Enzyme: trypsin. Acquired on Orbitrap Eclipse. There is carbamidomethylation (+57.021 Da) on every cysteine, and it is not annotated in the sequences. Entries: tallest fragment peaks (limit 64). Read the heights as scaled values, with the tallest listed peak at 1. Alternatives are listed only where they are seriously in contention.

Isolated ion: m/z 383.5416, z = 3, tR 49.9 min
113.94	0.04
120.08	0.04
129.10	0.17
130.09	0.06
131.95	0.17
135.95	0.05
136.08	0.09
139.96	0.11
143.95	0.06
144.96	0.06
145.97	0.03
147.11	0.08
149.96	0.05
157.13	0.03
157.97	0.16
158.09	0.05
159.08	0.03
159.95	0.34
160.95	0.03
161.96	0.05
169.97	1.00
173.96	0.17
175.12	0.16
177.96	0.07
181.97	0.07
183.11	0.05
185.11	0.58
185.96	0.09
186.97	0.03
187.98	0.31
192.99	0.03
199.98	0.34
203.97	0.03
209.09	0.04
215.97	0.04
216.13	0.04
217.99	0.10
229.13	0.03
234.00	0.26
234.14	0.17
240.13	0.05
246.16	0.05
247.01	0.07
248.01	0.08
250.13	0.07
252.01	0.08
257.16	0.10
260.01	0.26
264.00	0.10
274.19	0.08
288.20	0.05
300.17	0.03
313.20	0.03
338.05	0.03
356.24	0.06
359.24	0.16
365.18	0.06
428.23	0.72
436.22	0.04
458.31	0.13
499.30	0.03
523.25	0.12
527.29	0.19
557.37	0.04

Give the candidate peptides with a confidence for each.
RGVDVVSAMSK
Reliability: very strong, 99%

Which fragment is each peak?
- 147.11: y1
- 234.14: y2
- 365.18: y3
- 436.22: y4
- 523.25: y5
- 313.20: b3
- 428.23: b4
- 527.29: b5
- 129.10: y1-18
- 130.09: y1-17
- 216.13: y2-18
- 499.30: a5

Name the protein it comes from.
Conserved protein (Rv3210c, O05856), residues 80 to 90.

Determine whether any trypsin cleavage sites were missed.
The missed-cleavage count is 1, with no cut after R1.

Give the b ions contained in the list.
b3, b4 and b5.

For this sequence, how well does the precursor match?
Error in ppm: +0.9 (calculated m/z 383.5413).